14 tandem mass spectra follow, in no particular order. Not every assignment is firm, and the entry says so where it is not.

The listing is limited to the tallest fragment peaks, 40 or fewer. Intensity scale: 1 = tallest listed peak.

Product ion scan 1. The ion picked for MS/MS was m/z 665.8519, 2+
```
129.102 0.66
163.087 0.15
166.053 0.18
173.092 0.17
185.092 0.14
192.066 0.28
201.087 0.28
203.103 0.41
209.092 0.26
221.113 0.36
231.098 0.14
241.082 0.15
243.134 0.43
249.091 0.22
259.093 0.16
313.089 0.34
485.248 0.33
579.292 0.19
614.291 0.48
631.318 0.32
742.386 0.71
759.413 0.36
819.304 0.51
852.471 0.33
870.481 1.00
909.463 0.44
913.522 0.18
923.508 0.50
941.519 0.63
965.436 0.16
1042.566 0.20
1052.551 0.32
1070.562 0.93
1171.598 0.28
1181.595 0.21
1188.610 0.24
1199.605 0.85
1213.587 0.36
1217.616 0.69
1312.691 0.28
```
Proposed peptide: VNRDEKKAEEL (prob. 0.99)
Molecular formula: C55H95N17O21
Specificity: one end was not made by the enzyme
Annotated peaks: 870.48: b(7); 1070.56: b(9); 1199.61: b(10); 742.39: b(6); 941.52: b(8); 923.51: b(8)-H2O; 614.29: b(5); 243.13: y(2)-H2O; 485.25: b(4); 852.47: b(7)-H2O; 1052.55: b(9)-H2O; 201.09: internal-AE; 1181.60: b(10)-H2O; 1042.57: a(9); 913.52: a(8); 173.09: internal-AE-CO; 259.09: internal-EE; 241.08: internal-EE-H2O; 231.10: internal-EE-CO

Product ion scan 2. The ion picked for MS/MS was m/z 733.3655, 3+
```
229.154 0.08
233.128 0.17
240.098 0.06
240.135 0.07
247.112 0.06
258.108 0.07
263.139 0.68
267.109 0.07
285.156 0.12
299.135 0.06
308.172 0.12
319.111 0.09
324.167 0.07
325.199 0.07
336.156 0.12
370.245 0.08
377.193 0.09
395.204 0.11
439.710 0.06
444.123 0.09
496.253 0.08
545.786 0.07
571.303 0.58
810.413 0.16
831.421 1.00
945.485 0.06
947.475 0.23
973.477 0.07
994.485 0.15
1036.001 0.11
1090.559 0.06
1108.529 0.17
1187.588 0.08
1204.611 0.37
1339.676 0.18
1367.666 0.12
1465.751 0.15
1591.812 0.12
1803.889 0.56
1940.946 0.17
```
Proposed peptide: KEHPDRDLVNYPYPARPM (prob. 0.99)
Molecular formula: C98H148N28O28S
Protein match: ATP synthase F(0) complex subunit B2, mitochondrial (asb-2, Q19126)
Position in protein: 85-102
Specificity: one end was not made by the enzyme
Annotated peaks: 831.42: y(7); 571.30: y(5); 1803.89: y(15); 1204.61: b(10); 1339.68: a(11); 1108.53: y(9); 1940.95: y(16); 994.49: y(8); 1367.67: b(11); 1591.81: y(13); 395.20: b(3); 377.19: b(3)-H2O; 1187.59: b(10)-NH3; 496.25: b(8)++; 545.79: b(9)++; 267.11: internal-EH; 325.20: internal-PAR; 240.14: b(2)-H2O; 439.71: b(7)++; 1090.56: b(9); 247.11: y(2)

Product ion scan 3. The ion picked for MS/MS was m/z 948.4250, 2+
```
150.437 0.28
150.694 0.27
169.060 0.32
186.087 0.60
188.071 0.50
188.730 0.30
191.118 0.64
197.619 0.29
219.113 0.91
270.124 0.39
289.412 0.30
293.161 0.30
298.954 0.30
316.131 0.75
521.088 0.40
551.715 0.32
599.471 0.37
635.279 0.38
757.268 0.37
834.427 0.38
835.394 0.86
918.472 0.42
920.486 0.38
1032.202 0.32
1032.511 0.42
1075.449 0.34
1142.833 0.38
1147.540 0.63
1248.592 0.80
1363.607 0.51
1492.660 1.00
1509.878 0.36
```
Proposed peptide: AFGQEDTN[Deamidated]NDRITVEW (prob. 0.75) / AFGQEDTNN[Deamidated]DRITVEW (prob. 0.10)
The fragments leave the site open.
Annotated peaks (top candidate): 1492.66: y(12); 219.11: b(2); 1248.59: y(10); 316.13: y(2)-H2O; 191.12: a(2); 1147.54: y(9); 186.09: internal-GQ; 1363.61: y(11); 1032.51: y(8); 918.47: y(7)

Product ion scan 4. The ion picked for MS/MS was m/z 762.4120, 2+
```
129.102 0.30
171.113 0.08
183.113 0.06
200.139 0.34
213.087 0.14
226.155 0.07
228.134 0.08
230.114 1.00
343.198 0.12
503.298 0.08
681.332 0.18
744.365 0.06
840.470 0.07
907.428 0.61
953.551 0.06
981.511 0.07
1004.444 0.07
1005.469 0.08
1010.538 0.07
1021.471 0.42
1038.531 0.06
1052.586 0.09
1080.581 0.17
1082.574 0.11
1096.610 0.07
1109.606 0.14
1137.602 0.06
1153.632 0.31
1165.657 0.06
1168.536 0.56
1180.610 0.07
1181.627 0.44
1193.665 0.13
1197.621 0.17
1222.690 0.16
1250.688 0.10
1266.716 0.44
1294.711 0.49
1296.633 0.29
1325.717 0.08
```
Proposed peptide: TPKDELGRNAVLPN (prob. 0.99)
Molecular formula: C65H110N20O22
Protein match: Complex I-B14.7 (nduf-11, Q17512)
Position in protein: 141-154
Specificity: one end was not made by the enzyme
Annotated peaks: 230.11: y(2); 1294.71: b(12); 1181.63: b(11); 1266.72: a(12); 1153.63: a(11); 1197.62: y(11); 213.09: y(2)-NH3; 343.20: y(3); 171.11: a(2); 1325.72: y(12); 840.47: y(8); 953.55: y(9)

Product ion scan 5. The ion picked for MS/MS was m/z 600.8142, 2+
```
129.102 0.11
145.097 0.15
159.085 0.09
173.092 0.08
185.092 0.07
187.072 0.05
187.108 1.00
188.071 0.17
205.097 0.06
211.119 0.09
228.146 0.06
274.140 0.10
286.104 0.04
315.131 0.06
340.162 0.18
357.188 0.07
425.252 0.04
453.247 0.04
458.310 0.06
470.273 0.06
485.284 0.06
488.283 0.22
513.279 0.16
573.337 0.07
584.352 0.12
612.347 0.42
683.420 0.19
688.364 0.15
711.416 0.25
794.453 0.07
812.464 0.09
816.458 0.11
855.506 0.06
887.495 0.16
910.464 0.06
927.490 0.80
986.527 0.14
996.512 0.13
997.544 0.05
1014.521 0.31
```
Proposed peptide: REAGVVVTDSPA (prob. 0.99)
Molecular formula: C50H85N15O19
Protein match: Succinate--CoA ligase [ADP/GDP-forming] subunit alpha, mitochondrial (sucl-1, P53596)
Position in protein: 297-308
Specificity: one end was not made by the enzyme
Annotated peaks: 187.11: y(2); 927.49: b(9); 612.35: b(6); 1014.52: b(10); 711.42: b(7); 683.42: a(7); 340.16: b(3)-NH3; 513.28: b(5); 986.53: a(10); 996.51: b(10)-H2O; 584.35: a(6); 274.14: y(3); 812.46: b(8); 357.19: b(3); 185.09: internal-SP; 794.45: b(8)-H2O; 485.28: a(5); 910.46: b(9)-NH3

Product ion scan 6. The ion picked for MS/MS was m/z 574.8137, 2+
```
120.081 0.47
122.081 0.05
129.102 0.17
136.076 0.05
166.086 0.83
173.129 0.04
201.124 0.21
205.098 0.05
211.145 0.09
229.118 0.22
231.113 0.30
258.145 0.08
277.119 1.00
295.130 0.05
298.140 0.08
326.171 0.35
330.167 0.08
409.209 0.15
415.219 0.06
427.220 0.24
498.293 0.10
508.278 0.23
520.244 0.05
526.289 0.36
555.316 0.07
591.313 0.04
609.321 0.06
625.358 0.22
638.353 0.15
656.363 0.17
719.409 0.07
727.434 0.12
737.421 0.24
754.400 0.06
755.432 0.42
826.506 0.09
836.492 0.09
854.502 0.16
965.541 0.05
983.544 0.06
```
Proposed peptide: KTPLDTVVEF (prob. 0.99)
Molecular formula: C53H85N11O17
Protein match: Adenylate kinase (let-754, P34346)
Position in protein: 130-139
Specificity: one end was not made by the enzyme
Annotated peaks: 277.12: y(2)-H2O; 166.09: y(1); 120.08: immonium F; 755.43: b(7); 526.29: internal-PLDTV; 326.17: internal-PLD; 427.22: internal-TPLD; 737.42: b(7)-H2O; 625.36: internal-PLDTVV; 229.12: internal-LD; 201.12: internal-TV; 656.36: b(6); 854.50: b(8); 638.35: b(6)-H2O; 727.43: a(7); 836.49: b(8)-H2O; 211.15: internal-PL; 826.51: a(8); 330.17: internal-LDT; 555.32: b(5); 983.54: b(9); 415.22: internal-DTVV; 295.13: y(2); 965.54: b(9)-H2O; 173.13: internal-TV-CO

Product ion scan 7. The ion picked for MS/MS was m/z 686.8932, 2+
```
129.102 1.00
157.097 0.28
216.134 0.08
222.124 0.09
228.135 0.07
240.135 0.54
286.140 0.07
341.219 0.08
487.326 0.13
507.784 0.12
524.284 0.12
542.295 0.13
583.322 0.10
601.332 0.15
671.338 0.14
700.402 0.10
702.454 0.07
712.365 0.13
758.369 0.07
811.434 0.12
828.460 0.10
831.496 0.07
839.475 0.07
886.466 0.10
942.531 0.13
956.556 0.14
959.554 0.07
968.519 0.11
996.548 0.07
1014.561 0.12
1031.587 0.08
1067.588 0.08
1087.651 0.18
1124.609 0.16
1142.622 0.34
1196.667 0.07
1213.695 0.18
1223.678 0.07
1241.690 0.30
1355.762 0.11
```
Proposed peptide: GVEKQESKKQVL (prob. 0.99)
Molecular formula: C59H105N17O20
Protein match: F-ATPase gamma subunit (CELE_Y69A2AR.18, Q95XJ0)
Position in protein: 86-97
Specificity: one end was not made by the enzyme
Annotated peaks: 129.10: a(2); 1142.62: b(10); 1241.69: b(11); 157.10: b(2); 1087.65: y(9); 1213.70: a(11); 1124.61: b(10)-H2O; 671.34: b(6); 942.53: y(8)-NH3; 542.30: b(5); 487.33: y(4); 1014.56: b(9); 524.28: b(5)-H2O; 507.78: b(9)++; 886.47: b(8); 341.22: y(3)-H2O; 216.13: internal-SK; 831.50: y(7); 228.14: internal-QV; 959.55: y(8); 1223.68: b(11)-H2O; 702.45: y(6); 758.37: b(7); 996.55: b(9)-H2O; 286.14: b(3)

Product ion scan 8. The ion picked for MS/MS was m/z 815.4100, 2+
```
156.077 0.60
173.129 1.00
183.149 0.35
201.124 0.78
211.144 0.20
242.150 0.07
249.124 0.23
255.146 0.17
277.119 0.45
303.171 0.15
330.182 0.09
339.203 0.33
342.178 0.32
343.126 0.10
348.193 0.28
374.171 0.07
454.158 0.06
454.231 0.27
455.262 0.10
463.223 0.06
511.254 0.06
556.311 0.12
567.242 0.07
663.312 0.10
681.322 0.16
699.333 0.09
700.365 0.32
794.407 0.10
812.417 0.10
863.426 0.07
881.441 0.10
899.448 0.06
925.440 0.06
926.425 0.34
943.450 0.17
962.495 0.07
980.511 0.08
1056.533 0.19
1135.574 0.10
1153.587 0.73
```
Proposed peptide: SIFEPLQDGSTISVH (prob. 0.99)
Molecular formula: C72H112N18O25
Protein match: Galectin (lec-10, G5EBV4)
Position in protein: 14-28
Specificity: one end was not made by the enzyme
Annotated peaks: 173.13: a(2); 201.12: b(2); 1153.59: y(11); 156.08: y(1); 277.12: internal-FE; 183.15: internal-PL-CO; 926.43: y(9)-NH3; 339.20: internal-PLQ; 342.18: y(3); 700.37: y(7); 348.19: b(3); 454.23: internal-PLQD; 249.12: internal-FE-CO; 211.14: internal-PL; 1056.53: y(10); 943.45: y(9); 255.15: y(2); 556.31: y(5); 1135.57: y(11)-H2O; 455.26: y(4); 330.18: b(3)-H2O; 374.17: internal-FEP; 242.15: internal-LQ; 463.22: y(9)-H2O++; 925.44: y(9)-H2O; 511.25: internal-PLQDG

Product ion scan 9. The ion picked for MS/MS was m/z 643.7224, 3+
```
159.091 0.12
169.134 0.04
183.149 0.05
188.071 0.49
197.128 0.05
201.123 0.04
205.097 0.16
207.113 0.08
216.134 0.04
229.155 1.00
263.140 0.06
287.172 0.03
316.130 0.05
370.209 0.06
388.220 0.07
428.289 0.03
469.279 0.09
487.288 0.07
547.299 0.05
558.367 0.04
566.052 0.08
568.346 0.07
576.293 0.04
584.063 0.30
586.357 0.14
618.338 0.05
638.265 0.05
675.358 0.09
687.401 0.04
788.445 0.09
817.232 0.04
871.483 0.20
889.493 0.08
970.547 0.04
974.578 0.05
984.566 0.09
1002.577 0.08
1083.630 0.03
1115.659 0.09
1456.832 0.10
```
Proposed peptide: ASKTVVPVVGGHAGITIIPL (prob. 0.90)
Molecular formula: C89H153N23O24
Protein match: Malate dehydrogenase, mitochondrial (mdh-2, O02640)
Position in protein: 193-212
Specificity: one end was not made by the enzyme
Annotated peaks: 229.16: y(2); 586.36: b(6); 1456.83: b(16)-H2O; 469.28: b(5)-H2O; 568.35: b(6)-H2O; 388.22: b(4); 487.29: b(5); 370.21: b(4)-H2O; 547.30: internal-PVVGGH; 687.40: b(15)++; 287.17: b(3); 428.29: internal-KTVV

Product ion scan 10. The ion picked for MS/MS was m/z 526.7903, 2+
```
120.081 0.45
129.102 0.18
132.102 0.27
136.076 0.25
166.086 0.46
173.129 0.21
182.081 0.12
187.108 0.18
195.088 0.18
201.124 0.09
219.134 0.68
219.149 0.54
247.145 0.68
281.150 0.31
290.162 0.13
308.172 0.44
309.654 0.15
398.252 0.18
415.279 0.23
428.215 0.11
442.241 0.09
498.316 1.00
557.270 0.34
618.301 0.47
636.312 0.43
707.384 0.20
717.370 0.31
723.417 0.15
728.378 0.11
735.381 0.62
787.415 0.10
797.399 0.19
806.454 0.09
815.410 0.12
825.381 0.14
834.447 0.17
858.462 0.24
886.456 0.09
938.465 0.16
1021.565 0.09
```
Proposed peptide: HGIPSGSVVSL (prob. 0.99)
Molecular formula: C46H77N13O15
Protein match: Large ribosomal subunit protein uL15m (mrpl-15, Q9BPN6)
Position in protein: 261-271
Annotated peaks: 219.13: y(2); 735.38: b(8); 618.30: b(7)-H2O; 308.17: b(3); 636.31: b(7); 717.37: b(8)-H2O; 132.10: y(1); 707.38: a(8); 195.09: b(2); 834.45: b(9); 309.65: b(7)-H2O++; 290.16: b(3)-H2O; 428.22: internal-PSGSV; 201.12: y(2)-H2O; 806.45: a(9)

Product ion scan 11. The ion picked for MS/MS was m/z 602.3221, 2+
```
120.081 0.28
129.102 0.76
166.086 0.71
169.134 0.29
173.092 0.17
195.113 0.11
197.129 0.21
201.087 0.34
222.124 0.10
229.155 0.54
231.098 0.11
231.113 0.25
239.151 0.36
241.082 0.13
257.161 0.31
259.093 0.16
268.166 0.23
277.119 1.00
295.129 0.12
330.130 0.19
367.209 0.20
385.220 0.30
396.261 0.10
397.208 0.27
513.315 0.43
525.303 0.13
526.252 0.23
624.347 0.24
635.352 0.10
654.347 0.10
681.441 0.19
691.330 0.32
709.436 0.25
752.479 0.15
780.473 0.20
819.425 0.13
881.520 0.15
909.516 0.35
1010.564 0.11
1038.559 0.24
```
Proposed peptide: KQQKPVAEEF (prob. 0.99)
Molecular formula: C54H86N14O17
Protein match: Fcf2 pre-rRNA processing C-terminal domain-containing protein (CELE_Y49F6B.2, Q9N4U1)
Position in protein: 35-44
Specificity: one end was not made by the enzyme
Annotated peaks: 277.12: y(2)-H2O; 166.09: y(1); 513.32: b(4); 239.15: b(2)-H2O; 909.52: b(8); 201.09: internal-AE; 691.33: y(6); 257.16: b(2); 385.22: b(3); 169.13: internal-PV-CO; 120.08: immonium F; 397.21: internal-PVAE; 709.44: b(6); 1038.56: b(9); 526.25: internal-PVAEE; 268.17: internal-PVA; 197.13: internal-PV; 367.21: b(3)-H2O; 780.47: b(7); 681.44: a(6); 330.13: internal-AEE; 173.09: internal-AE-CO; 259.09: internal-EE; 881.52: a(8); 752.48: a(7); 241.08: internal-EE-H2O; 819.43: y(7); 295.13: y(2); 1010.56: a(9); 231.10: internal-EE-CO; 396.26: internal-KPVA

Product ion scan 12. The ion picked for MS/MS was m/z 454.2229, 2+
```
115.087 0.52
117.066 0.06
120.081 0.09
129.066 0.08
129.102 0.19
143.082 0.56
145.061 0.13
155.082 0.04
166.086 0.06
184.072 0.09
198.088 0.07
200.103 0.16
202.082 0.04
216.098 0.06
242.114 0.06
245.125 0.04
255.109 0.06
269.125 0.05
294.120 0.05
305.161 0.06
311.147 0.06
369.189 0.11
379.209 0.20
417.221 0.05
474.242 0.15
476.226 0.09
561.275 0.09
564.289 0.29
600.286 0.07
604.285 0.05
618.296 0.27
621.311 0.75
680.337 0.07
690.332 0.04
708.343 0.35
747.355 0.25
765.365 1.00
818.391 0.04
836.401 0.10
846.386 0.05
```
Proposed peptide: AAGSGANGRF (prob. 0.99)
Molecular formula: C37H58N14O13
Protein match: Histone 24 (his-24, P10771)
Position in protein: 100-109
Specificity: one end was not made by the enzyme
Annotated peaks: 765.37: y(8); 621.31: y(6); 143.08: b(2); 115.09: a(2); 708.34: y(7); 564.29: y(5); 747.36: y(8)-H2O; 379.21: y(3); 200.10: b(3); 145.06: internal-GS; 836.40: y(9); 476.23: y(4)-NH3; 120.08: immonium F; 184.07: internal-GSG-H2O; 129.07: internal-AG; 198.09: internal-AGS-H2O; 216.10: internal-AGS; 305.16: y(2)-NH3; 166.09: y(1); 117.07: internal-GS-CO; 604.29: y(6)-NH3; 269.13: b(4)-H2O; 202.08: internal-GSG; 690.33: y(7)-H2O; 818.39: y(9)-H2O

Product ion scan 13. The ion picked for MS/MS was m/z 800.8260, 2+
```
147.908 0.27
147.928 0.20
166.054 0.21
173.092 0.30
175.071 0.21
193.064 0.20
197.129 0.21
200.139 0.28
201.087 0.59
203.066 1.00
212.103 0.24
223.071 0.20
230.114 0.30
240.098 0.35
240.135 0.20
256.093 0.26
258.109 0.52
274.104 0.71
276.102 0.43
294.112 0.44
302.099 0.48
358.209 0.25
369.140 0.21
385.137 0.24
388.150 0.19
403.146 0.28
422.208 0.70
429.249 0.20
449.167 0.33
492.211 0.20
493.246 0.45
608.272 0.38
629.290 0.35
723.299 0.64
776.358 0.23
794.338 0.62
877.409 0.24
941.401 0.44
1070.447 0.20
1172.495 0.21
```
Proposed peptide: SDAEQEFADDAKQM[Oxidation] (prob. 0.99)
Molecular formula: C64H97N17O29S
Specificity: one end was not made by the enzyme
Annotated peaks: 203.07: b(2); 274.10: b(3); 422.21: y(3); 723.30: y(6); 794.34: y(7); 201.09: internal-AE; 258.11: internal-EQ; 302.10: internal-ADD; 493.25: y(4); 941.40: y(8); 294.11: y(2); 276.10: y(2)-H2O; 608.27: y(5); 240.10: internal-EQ-H2O; 449.17: internal-FADD; 230.11: y(2)-CH4SO; 173.09: internal-AE-CO; 200.14: internal-AK; 403.15: b(4); 256.09: b(3)-H2O; 358.21: y(3)-CH4SO; 877.41: y(8)-CH4SO; 385.14: b(4)-H2O; 166.05: y(1); 175.07: a(2); 429.25: y(4)-CH4SO; 1070.45: y(9)

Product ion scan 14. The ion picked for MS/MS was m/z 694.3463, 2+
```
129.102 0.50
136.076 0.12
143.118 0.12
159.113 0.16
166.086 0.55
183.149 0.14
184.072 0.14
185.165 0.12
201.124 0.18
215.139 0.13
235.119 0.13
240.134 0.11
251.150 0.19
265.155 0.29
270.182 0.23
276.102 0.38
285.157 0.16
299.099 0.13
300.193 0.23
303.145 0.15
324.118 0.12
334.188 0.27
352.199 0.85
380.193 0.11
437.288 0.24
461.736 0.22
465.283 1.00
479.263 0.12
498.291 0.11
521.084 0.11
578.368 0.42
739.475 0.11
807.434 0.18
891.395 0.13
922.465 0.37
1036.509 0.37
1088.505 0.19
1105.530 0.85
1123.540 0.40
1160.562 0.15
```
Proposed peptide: ITHLIDNN[Deamidated]GGSVF (prob. 0.98)
Molecular formula: C61H94N16O21
Protein match: Innexin (inx-13, O44887)
Position in protein: 342-354
Annotated peaks: 465.28: b(4); 352.20: b(3); 1105.53: b(11)-H2O; 166.09: y(1); 578.37: b(5); 1123.54: b(11); 922.47: b(8); 1036.51: b(10); 265.16: y(2); 334.19: b(3)-H2O; 437.29: a(4); 461.74: b(8)++; 251.15: internal-HL; 807.43: b(7); 215.14: b(2); 479.26: internal-HLID

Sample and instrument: Sample origin: Caenorhabditis elegans. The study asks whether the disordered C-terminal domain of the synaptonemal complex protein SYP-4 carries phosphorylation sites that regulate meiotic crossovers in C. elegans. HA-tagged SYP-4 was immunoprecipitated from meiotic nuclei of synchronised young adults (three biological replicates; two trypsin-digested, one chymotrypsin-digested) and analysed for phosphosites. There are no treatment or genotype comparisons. Cleaved with chymotrypsin.